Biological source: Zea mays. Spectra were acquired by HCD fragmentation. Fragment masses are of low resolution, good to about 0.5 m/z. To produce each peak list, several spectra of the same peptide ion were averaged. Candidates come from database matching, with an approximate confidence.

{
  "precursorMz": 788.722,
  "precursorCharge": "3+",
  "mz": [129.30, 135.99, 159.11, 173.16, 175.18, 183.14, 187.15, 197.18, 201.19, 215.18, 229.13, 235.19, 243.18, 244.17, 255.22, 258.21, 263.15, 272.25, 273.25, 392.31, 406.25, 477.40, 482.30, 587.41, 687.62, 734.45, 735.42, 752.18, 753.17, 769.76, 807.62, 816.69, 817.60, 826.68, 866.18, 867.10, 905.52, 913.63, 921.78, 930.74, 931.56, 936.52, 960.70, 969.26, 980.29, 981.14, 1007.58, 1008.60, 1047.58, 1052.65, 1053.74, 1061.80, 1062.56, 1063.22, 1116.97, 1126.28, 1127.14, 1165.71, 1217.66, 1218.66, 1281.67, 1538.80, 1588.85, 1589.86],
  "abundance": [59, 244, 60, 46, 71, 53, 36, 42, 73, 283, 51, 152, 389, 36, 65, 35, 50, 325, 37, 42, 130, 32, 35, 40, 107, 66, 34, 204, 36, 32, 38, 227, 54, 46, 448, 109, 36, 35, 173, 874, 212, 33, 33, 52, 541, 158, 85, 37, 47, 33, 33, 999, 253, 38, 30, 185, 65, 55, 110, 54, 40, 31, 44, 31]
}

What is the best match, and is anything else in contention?
LEYVEVEERPIGSEFWEPR
Conf.: 99%

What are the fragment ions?
135.99 Y immonium; 159.11 W immonium; 175.18 y1; 201.19 y3^2+; 215.18 a2; 243.18 b2; 255.22 y2-NH3; 272.25 y2; 406.25 b3; 587.41 y4; 687.62 y11^2+; 734.45 y5; 735.42 y5 iso1; 752.18 y12^2+; 816.69 y13^2+; 866.18 y14^2+; 921.78 y15-H2O^2+; 930.74 y15^2+; 980.29 y16^2+; 1007.58 y8; 1008.60 y8 iso1; 1052.65 y17-H2O^2+; 1061.80 y17^2+; 1126.28 y18^2+; 1217.66 y10; 1218.66 y10 iso1

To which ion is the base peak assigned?
The identity of the m/z 1061.80 peak is y17^2+: the last 17 residues (YVEVEERPIGSEFWEPR), charge 2+.

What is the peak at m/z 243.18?
m/z 243.18, ion b2, the first 2 residues (LE), charge 1+.